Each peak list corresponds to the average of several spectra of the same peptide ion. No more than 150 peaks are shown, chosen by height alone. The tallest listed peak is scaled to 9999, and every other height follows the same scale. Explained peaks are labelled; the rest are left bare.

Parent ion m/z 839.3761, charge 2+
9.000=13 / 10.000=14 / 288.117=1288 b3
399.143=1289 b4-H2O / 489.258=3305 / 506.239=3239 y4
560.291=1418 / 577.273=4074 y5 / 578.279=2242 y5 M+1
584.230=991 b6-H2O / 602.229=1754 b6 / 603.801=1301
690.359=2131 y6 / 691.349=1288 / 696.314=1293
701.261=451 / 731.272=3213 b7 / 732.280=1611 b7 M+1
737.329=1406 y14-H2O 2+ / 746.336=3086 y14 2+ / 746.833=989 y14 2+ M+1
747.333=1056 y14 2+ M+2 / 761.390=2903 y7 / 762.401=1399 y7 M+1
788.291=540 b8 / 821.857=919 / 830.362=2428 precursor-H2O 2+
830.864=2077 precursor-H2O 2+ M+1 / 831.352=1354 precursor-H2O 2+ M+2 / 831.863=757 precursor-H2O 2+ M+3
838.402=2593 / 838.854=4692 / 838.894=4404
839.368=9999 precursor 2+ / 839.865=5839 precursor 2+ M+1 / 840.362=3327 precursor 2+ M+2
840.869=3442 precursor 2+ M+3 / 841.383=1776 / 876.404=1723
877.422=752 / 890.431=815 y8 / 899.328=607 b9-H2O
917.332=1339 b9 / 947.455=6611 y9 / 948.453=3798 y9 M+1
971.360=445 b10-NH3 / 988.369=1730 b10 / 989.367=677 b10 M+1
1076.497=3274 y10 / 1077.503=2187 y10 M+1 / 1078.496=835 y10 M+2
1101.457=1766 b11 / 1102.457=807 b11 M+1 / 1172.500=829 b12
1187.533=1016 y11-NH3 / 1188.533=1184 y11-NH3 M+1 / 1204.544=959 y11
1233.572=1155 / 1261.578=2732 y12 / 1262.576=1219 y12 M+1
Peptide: DATEGQEGEAIAEETK, 99%
Monoisotopic mass: 1676.7377 Da
Intensity explained: 78%

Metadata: Sample source (organism): Zea mays. The technique used to fragment the peptides was CID.